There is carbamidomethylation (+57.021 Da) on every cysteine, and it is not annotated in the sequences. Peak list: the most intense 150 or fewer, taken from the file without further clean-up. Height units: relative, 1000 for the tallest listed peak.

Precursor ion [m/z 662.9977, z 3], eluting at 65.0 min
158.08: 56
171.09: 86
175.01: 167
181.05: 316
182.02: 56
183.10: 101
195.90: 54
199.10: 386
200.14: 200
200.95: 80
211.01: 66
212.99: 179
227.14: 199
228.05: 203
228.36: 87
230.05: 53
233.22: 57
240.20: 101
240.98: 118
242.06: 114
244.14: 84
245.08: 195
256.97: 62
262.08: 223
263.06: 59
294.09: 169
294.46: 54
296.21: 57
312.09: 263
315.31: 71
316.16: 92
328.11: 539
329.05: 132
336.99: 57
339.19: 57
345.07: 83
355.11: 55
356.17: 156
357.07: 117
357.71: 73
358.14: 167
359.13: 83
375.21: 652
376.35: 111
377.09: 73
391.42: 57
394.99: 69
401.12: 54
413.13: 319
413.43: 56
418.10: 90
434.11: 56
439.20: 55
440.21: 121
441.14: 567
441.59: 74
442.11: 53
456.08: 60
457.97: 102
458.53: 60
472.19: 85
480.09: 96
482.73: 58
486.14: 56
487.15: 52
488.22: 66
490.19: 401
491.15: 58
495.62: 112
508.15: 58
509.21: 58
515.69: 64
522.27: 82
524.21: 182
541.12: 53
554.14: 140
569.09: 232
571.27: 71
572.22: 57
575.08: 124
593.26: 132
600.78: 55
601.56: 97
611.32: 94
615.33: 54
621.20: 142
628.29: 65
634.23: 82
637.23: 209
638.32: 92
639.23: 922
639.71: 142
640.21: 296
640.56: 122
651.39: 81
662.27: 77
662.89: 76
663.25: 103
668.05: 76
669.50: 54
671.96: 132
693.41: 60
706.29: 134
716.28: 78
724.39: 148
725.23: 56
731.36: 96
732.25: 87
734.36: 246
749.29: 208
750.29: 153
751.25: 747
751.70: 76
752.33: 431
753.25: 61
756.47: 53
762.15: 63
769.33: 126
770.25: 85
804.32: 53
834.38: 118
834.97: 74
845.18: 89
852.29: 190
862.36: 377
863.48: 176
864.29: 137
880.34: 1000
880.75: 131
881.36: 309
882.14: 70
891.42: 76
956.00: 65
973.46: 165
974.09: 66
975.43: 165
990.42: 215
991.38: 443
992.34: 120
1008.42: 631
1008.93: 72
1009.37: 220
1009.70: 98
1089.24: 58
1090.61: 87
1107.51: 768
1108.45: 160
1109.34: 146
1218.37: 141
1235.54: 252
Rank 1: PTLPDDIQVQENFDLSR
Probability correct: 0.99
Not ruled out: -
Mods: none; Formula: C86H135N23O31; Calculated monoisotopic mass: 1985.9694 Da; Precursor error: +0.9 ppm; Cleavages seen: 13 of 16
Peaks accounted for: 171.09 is a2, 175.01 is y1, 181.05 is b2-H2O, 199.10 is b2, 245.08 is y2-NH3, 262.08 is y2, 294.09 is b3-H2O, 312.09 is b3, 358.14 is y3-NH3, 375.21 is y3, 376.35 is y3 isotope, 441.14 is b8++, 472.19 is y4-H2O, 490.19 is y4, 491.15 is y4 isotope, 524.21 is b5, 554.14 is y9++ or b10++, 621.20 is b6-H2O, 637.23 is y5, 638.32 is y5 isotope, 639.23 is b6, 749.29 is b13++, 751.25 is y6, 862.36 is y7-H2O or b8-H2O, 880.34 is y7 or b8, 1008.42 is y8, 1107.51 is y9 or b10, 1235.54 is y10

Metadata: enzyme=trypsin. Peptide fragmentation: HCD. Low-resolution MS/MS; allow 0.5 m/z on fragment masses.